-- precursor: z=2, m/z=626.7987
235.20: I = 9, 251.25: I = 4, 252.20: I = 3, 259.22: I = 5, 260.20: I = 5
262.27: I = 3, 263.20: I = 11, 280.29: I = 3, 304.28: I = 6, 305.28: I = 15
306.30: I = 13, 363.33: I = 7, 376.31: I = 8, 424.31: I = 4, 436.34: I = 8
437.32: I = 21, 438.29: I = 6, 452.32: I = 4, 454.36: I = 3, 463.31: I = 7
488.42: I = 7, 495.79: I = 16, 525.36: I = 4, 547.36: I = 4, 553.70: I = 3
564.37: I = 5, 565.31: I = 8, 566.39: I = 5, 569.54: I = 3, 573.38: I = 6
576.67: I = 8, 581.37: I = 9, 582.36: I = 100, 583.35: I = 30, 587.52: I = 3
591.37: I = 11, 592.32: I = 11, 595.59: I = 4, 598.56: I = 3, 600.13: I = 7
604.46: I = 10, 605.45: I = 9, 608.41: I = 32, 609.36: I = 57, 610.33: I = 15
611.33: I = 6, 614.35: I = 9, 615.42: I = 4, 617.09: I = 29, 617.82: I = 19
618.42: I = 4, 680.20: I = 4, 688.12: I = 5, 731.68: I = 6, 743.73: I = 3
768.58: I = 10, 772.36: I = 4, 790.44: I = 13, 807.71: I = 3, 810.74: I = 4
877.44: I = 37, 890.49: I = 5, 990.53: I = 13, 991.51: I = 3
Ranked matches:
- DFLSC[Carbamidomethyl]GPLSEK 99%
Modifications: carbamidomethylation on C5
Formula: C54H85N13O19S
Monoisotopic mass: 1251.5805 Da
Mass error: +1.8 ppm
Intensity explained: 24%
Bonds covered: 5 of 10
Neutral mass: 1251.583 Da
Marked peaks: 235.20 [a2], 259.22 [y2-NH3], 263.20 [b2], 363.33 [y3], 376.31 [b3], 463.31 [b4], 495.79 [y9++], 573.38 [y5], 617.82 [parent-H2O++], 680.20 [b6], 772.36 [y7-H2O], 790.44 [y7], 877.44 [y8], 890.49 [b8], 990.53 [y9], 991.51 [y9 M+1]

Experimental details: Species of origin: Magallana gigas. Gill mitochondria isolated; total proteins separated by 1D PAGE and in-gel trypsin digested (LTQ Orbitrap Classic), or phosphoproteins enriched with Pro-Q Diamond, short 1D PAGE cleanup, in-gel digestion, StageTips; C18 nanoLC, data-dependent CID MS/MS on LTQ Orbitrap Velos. Recorded for this sample: material: gill mitochondria; extract: phosphoprotein-enriched mitochondrial proteins. Enzyme used for proteolysis: trypsin. MS2 resolution: low (0.5 m/z tolerance).